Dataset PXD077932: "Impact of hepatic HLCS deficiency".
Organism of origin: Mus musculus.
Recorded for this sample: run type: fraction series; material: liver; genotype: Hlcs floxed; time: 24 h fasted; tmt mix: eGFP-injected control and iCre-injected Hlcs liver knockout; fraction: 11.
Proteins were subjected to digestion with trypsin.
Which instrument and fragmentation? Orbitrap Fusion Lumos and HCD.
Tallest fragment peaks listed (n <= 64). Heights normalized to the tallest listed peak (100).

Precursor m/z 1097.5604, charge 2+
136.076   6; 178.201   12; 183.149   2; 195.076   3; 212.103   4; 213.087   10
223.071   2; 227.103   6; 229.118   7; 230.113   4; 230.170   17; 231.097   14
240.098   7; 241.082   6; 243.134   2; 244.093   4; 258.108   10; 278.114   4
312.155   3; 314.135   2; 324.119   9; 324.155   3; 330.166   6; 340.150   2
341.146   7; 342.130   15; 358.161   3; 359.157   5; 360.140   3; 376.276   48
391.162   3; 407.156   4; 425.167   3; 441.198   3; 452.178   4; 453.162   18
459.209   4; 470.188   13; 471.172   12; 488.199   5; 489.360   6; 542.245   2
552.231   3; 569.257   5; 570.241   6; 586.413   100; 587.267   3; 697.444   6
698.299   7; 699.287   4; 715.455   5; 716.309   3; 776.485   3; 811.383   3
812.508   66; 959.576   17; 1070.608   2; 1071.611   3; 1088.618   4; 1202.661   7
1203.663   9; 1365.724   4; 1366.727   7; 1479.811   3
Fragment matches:
136.08: imm(Y)
213.09: ET-H2O internal
227.10: PE internal
229.12: EV internal
230.11: a2
230.17: cleaved tag
231.10: ET internal
240.10: b2-H2O
241.08: b2-NH3
243.13: EL internal
244.09: NE internal
258.11: b2
278.11: YN internal
312.16: TEV-H2O internal
324.16: PEP internal
330.17: TEV internal
340.15: EVE-H2O internal
341.15: b3-H2O
342.13: b3-NH3
358.16: EVE internal
359.16: b3
360.14: ETE internal
376.28: y1
391.16: NEF internal
407.16: YNE internal
459.21: ETEV internal
470.19: b4-H2O
471.17: b4-NH3
488.20: b4
489.36: y2
569.26: b5-H2O
570.24: b5-NH3
586.41: y3
587.27: b5
697.44: y4-H2O
698.30: b6-H2O
699.29: b6-NH3
715.46: y4
716.31: b6
811.38: b7-H2O
812.51: y5
959.58: y6
1070.61: y7-H2O
1088.62: y7
1202.66: y8
1203.66: y8 13C
1365.72: y9
Candidates, best first:
#1 QETEVELYNEFPEPIK(tmt) 0.99
Modified residues: a TMT 6/10/11-plex tag on K16 | Formula: C97[13C]4H153N20[15N]O33 | Mass error: +0.8 ppm | Matched intensity: 86% | Bonds covered: 14 of 15 | Source protein: Ras-related protein Rab-7a (Rab7a, P51150) | Taxon: Mus musculus | Neutral mass: 2193.106 Da | Order not shown by the fragments: Q1-E2